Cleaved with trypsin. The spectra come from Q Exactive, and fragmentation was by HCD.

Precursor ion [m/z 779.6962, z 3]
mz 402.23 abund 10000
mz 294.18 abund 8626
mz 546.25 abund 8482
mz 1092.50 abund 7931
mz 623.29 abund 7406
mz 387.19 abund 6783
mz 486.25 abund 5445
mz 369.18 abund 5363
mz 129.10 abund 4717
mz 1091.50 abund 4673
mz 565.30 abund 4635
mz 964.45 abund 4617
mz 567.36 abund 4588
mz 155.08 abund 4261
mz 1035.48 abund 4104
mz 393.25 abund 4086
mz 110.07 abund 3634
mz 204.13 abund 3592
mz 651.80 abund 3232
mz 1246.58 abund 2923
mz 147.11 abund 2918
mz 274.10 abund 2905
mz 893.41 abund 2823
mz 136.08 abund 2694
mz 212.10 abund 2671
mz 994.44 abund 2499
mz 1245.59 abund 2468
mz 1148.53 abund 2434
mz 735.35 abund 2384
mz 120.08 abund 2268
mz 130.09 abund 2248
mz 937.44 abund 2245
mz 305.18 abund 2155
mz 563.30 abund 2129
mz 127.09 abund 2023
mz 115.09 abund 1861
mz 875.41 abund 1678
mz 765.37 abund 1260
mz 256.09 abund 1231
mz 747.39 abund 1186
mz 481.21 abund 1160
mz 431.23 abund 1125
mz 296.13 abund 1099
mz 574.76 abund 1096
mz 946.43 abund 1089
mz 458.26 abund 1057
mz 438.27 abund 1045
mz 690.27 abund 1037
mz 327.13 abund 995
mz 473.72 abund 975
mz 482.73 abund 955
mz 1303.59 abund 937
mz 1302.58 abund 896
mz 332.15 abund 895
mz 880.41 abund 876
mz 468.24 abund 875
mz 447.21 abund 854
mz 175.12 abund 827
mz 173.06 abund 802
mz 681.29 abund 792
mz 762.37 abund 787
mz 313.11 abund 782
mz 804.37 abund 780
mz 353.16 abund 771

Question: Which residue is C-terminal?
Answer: Lysine (K)

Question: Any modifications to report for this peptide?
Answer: Negative.

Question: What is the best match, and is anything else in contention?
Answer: SAHGPLGDSAAAGPGPGGDAEYPTGK
Certainty: high

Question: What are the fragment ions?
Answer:
  147.11 y(1)
  204.13 y(2)
  305.18 y(3)
  402.23 y(4)
  565.30 y(5)
  765.37 y(7)
  880.41 y(8)
  937.44 y(9)
  994.44 y(10)
  1091.50 y(11)
  546.25 y(11)++
  1148.53 y(12)
  574.76 y(12)++
  1245.59 y(13)
  623.29 y(13)++
  1302.58 y(14)
  651.80 y(14)++
  296.13 b(3)
  353.16 b(4)
  563.30 b(6)
  735.35 b(8)
  893.41 b(10)
  447.21 b(10)++
  964.45 b(11)
  482.73 b(11)++
  1035.48 b(12)
  1092.50 b(13)
  1246.58 b(15)
  129.10 y(1)-H2O
  130.09 y(1)-NH3
  804.37 b(9)-H2O
  875.41 b(10)-H2O
  946.43 b(11)-H2O
  473.72 b(11)-H2O++
  127.09 internal GP-CO
  155.08 internal GP
  173.06 internal GD
  212.10 internal GPG
  256.09 internal DSA-H2O
  274.10 internal DSA
  327.13 internal PGGD
  481.21 internal PGPGGD
  110.07 imm H
  136.08 imm Y
  1303.59 y(14) isotope